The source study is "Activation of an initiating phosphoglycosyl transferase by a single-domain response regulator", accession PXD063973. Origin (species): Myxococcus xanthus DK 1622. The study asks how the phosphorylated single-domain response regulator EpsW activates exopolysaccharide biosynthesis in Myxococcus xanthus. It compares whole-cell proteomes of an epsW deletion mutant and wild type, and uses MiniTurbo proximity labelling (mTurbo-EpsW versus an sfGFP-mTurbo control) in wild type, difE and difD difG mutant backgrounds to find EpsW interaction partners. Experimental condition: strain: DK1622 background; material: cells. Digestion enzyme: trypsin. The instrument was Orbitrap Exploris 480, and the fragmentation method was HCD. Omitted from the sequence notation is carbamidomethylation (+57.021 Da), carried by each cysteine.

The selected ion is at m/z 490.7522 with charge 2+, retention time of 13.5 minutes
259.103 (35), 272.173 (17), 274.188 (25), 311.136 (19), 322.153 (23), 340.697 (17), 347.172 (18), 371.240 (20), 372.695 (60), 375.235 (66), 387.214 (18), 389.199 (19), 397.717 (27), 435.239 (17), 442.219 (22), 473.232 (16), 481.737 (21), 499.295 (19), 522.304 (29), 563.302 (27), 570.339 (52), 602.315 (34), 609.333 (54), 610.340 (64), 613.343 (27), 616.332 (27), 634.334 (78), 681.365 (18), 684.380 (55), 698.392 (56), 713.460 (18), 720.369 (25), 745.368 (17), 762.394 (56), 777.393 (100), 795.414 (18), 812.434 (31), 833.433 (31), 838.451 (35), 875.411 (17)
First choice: FAQAQLM(+15.99)R
Estimated confidence: 99%
Elemental formula: C42H69N13O12S | Calculated monoisotopic mass: 979.4909 Da | Precursor error: -1.1 ppm | Share of listed intensity explained: 30% | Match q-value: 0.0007 | Species: Myxococcus xanthus | Residues the ladder does not order: M7-R8
Explained peaks: 634.334 -> y5+, 762.394 -> y6+, 698.392 -> y6-CH4SO+, 570.339 -> y5-CH4SO+, 833.433 -> y7+, 563.302 -> y4+, 322.153 -> y2+, 371.240 -> y3-CH4SO+, 347.172 -> b3+, 435.239 -> y3+, 745.368 -> y6-NH3+